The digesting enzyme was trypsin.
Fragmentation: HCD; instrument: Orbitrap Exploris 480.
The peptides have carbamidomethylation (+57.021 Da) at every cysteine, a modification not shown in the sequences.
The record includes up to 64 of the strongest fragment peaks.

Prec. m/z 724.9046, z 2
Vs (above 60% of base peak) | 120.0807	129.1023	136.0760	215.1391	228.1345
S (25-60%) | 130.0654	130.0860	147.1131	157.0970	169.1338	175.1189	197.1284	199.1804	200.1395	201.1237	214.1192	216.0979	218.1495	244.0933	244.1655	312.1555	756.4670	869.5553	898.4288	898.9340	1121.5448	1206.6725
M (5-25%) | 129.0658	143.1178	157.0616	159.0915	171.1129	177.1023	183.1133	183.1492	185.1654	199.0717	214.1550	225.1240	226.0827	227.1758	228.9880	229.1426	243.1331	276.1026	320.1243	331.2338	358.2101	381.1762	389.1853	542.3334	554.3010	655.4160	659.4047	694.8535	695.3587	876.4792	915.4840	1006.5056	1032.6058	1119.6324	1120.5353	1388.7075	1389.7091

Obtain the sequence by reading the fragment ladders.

The precursor at m/z 724.9046, charge 2+, has a neutral mass of 1447.795 Da.

Starting from water plus a proton (19.018), the y series reads from the C-terminus:
y1 147.1131: +128.0953 = K
y2 244.1655: +97.0524 = P
y3 358.2101: +114.0446 = N
y5 542.3334: +184.1233 = a gap that could be A + L/I
y6 655.4160: +113.0826 = L/I
y7 756.4670: +101.0510 = T
y8 869.5553: +113.0883 = L/I
y9 1032.6058: +163.0505 = Y
y10 1119.6324: +87.0266 = S
y11 1206.6725: +87.0401 = S
End of the y ladder to MH+: 242.13 = a gap that could be E + L/I, or K + N

Reading, N- to C-terminus: <242.13>SSYLTL<184.1233>NPK (unresolved stretches are given as masses). Any L could be I.

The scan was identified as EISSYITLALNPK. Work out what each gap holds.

The gap of 242.13 is EI, calculated 242.127.
The gap of 184.1233 is AL, calculated 184.121.
The peptide's calculated mass is 1447.792 Da.

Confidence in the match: confident
Ions assigned: y1 at 147.1131, y2 at 244.1655, y3 at 358.2101, y5 at 542.3334, y6 at 655.4160, y7 at 756.4670, y8 at 869.5553, y9 at 1032.6058, y10 at 1119.6324, y11 at 1206.6725, b2 at 243.1331, y1-H2O at 129.1023, y1-NH3 at 130.0860, b2-H2O at 225.1240, b3-H2O at 312.1555, a2 at 215.1391, immonium Y at 136.0760